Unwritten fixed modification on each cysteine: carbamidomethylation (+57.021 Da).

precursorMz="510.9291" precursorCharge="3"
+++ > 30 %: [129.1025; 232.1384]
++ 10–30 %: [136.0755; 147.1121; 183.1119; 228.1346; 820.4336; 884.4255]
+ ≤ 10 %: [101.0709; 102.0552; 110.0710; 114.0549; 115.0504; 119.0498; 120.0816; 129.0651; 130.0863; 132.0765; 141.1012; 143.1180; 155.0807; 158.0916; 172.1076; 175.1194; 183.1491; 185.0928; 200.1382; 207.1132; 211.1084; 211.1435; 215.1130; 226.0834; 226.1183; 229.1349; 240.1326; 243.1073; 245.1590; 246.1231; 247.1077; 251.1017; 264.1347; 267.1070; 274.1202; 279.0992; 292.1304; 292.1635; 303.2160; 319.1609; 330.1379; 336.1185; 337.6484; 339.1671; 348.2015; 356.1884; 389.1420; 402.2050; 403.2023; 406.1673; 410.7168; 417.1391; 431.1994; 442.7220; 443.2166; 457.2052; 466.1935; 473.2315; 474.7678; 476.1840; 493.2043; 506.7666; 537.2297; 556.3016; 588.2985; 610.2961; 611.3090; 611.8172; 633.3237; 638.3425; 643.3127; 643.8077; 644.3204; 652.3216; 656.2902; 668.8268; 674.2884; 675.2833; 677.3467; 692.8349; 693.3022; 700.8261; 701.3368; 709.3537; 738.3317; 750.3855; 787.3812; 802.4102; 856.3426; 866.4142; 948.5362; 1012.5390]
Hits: {"LNQYKPIHAM[+15.9949]GDK": "firm"}
Mods: oxidation on M10; Calculated monoisotopic mass: 1529.7660 Da; Error: -0.4 ppm; Share of listed intensity explained: 50%; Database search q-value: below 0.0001; Observed mass: 1529.765 Da; Residues whose order the peaks leave open: G11-D12
Assignments: 101.07 is immonium Q | 110.07 is immonium H | 129.10 is y1-H2O | 130.09 is y1-NH3 | 136.08 is immonium Y | 147.11 is y1 | 200.14 is a2 | 211.11 is b2-NH3 | 228.13 is b2 | 319.16 is y3 | 337.65 is y6^2+ | 339.17 is b3-NH3 | 348.20 is internal-PIH | 356.19 is b3 | 406.17 is internal-NQY | 410.72 is y8-CH4SO^2+ | 442.72 is y8^2+ | 466.19 is y4 | 473.23 is y12^3+ | 474.77 is y9-CH4SO^2+ | 506.77 is y9^2+ | 537.23 is y5 | 588.30 is y10^2+ | 610.30 is y6-CH4SO | 643.31 is y11-H2O^2+ | 643.81 is y11-NH3^2+ | 652.32 is y11^2+ | 656.29 is y6-H2O | 674.29 is y6 | 677.35 is y12-CH4SO^2+ | 692.83 is b12^2+ | 700.83 is y12-NH3^2+ | 709.35 is y12^2+ | 787.38 is y7 | 820.43 is y8-CH4SO | 866.41 is y8-H2O | 884.43 is y8 | 1012.54 is y9

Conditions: The sample was prepared from Arabidopsis thaliana. Digestion was done with trypsin. For these measurements the instrument was Q Exactive Plus.